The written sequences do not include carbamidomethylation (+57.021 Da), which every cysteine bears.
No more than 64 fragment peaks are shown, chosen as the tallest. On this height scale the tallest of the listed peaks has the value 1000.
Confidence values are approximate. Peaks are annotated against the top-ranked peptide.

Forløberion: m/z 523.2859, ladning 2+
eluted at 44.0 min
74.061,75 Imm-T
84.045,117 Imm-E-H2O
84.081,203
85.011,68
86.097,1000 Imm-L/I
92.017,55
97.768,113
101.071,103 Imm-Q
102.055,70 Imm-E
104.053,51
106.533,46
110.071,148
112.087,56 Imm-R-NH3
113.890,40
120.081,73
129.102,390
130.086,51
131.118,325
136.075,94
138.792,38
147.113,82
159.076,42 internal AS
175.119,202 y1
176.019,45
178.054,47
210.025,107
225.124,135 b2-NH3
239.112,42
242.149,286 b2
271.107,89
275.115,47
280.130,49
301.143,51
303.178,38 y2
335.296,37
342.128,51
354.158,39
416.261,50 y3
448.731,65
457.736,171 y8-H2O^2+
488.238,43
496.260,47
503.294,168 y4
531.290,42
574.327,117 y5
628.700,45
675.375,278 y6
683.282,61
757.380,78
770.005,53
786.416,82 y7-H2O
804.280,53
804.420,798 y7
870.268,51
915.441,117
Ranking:
  LQETASLQR (prob. 0.99)
Modified residues: none
Share of listed intensity explained: 56%
Bond coverage: 7 of 8
Neutral mass: 1044.557 Da
Order taken from the database: L1-Q2

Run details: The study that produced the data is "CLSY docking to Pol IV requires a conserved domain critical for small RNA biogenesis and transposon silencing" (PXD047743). Material from Arabidopsis thaliana was analysed. Conditions of this sample: material: flowers, immunoprecipitated. The digesting enzyme was trypsin. Recorded on Q Exactive.